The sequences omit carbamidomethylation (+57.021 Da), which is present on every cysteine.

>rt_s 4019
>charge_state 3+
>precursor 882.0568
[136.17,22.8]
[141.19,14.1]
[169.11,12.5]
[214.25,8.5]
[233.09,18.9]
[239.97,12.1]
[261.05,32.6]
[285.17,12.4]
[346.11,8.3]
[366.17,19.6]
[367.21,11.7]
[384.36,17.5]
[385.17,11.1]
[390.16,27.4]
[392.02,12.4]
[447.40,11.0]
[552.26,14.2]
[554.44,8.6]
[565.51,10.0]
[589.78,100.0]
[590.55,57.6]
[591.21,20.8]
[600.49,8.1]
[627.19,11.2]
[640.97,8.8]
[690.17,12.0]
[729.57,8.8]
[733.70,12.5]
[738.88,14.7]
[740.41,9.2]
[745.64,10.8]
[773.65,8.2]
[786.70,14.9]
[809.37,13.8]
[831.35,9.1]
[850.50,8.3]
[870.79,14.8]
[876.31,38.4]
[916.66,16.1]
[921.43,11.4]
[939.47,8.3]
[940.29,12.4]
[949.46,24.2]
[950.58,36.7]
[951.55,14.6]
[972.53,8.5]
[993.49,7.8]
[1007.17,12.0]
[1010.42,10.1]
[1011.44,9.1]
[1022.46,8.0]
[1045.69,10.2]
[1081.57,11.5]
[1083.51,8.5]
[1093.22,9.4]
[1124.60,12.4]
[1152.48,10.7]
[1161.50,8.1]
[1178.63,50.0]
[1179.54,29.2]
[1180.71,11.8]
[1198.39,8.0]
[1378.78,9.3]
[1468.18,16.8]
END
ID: HFVPFTGYPYEGAPAACNLCGCR - firm
Molecular formula: C117H166N32O33S3
Calculated monoisotopic mass: 2643.1457 Da
Share of listed intensity explained: 36%
Cleavages seen: 9 of 22
Precursor neutral mass: 2643.149 Da
Explained peaks: imm Y = 136.17 | b2 = 285.17 | b3 = 384.36 | y4 = 552.26 | y10^2 = 589.78 | a5 = 600.49 | b6 = 729.57 | b14-H2O^2 = 773.65 | b7 = 786.70 | prec-H2O^3 = 876.31 | y7 = 939.47 | y8-NH3 = 993.49 | y8 = 1010.42 | y9 = 1081.57 | y10-NH3 = 1161.50 | y10 = 1178.63 | y10+i = 1179.54

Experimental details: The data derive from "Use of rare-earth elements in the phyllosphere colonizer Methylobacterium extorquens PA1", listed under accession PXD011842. Organism(s): Methylorubrum extorquens PA1. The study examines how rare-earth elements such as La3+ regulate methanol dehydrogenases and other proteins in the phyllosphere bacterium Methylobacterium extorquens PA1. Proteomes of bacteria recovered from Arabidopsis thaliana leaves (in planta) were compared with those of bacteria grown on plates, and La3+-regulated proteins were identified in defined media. Experimental condition: strain: PA1; material: bacterial cells. Enzyme used for proteolysis: trypsin. Instrument used: Orbitrap Fusion. Fragmentation used: HCD. The fragment scans are low resolution (about ±0.5 m/z).